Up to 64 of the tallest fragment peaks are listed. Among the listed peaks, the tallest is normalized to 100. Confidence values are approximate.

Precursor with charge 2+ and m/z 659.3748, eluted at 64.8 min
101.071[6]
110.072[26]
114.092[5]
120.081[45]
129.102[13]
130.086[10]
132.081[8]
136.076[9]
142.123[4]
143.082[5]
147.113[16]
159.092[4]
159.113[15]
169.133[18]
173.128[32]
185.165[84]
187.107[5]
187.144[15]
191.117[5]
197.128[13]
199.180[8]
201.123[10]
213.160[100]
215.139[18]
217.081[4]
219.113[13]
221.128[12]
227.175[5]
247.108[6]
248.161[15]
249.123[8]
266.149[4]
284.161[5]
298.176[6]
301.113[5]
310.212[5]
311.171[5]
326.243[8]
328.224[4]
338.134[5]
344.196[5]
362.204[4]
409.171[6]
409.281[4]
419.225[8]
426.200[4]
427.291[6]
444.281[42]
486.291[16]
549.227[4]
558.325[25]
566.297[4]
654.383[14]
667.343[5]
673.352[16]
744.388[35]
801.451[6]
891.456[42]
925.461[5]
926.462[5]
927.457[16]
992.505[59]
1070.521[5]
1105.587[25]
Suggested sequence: VLITFADNPVTK - 0.99
Molecular formula: C61H100N14O18; Cleavages seen: 9 of 11; Source protein: Probable ribosome production factor 1 (CG6712, Q9VKB4); Protein positions: 187-198; Species: Drosophila melanogaster; Observed mass: 1316.735 Da; Residues the ladder does not order: V1-L2, P9-V10
Interpreted peaks:
120.081 → immonium F
129.102 → y_1-H2O
130.086 → y_1-NH3
147.113 → y_1
169.133 → int. PV-CO
173.128 → int. VT-CO
185.165 → a_2
187.144 → int. IT-CO
191.117 → int. FA-CO
197.128 → int. PV
199.180 → int. LI-CO
201.123 → int. VT
213.160 → b_2
215.139 → int. IT
219.113 → int. FA
221.128 → int. TF-CO
227.175 → int. LI
248.161 → y_2
249.123 → int. TF
298.176 → int. PVT
301.113 → int. ADN
310.212 → int. LIT-H2O
311.171 → int. NPV
326.243 → b_3
328.224 → int. LIT
344.196 → int. ITF-H2O
362.204 → int. ITF
409.281 → b_4-H2O
426.200 → int. DNPV
427.291 → b_4
444.281 → y_4
558.325 → y_5
673.352 → y_6
744.388 → y_7
891.456 → y_8
992.505 → y_9
1105.587 → y_10

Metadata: The analysed material came from Drosophila melanogaster. Peptides were produced with trypsin as the protease. Fragment spectra were generated by HCD and measured on Q Exactive.